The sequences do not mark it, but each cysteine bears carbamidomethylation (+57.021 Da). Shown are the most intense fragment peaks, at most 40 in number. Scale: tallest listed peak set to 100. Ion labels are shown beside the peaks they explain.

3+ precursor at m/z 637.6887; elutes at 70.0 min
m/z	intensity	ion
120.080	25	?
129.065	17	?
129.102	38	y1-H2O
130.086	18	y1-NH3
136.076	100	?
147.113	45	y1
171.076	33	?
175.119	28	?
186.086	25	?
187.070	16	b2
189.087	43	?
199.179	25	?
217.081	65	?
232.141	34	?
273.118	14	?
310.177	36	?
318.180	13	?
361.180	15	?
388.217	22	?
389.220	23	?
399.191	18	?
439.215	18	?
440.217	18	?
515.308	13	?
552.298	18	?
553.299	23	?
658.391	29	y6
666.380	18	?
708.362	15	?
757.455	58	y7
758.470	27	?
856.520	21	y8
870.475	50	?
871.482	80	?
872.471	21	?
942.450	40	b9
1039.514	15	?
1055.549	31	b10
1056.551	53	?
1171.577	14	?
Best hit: GEVKIEDGNLVVNGQVIK
Confidence in the match: 90%
PTMs: none; Precursor error: -1.6 ppm; Backbone bonds with an ion: 6 of 17; Protein: Glyceraldehyde-3-phosphate dehydrogenase (GAPDH, A0A4Y5WRP7); Position in protein: 8-25

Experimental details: Protease: trypsin. What were the spectra measured on? Q Exactive HF.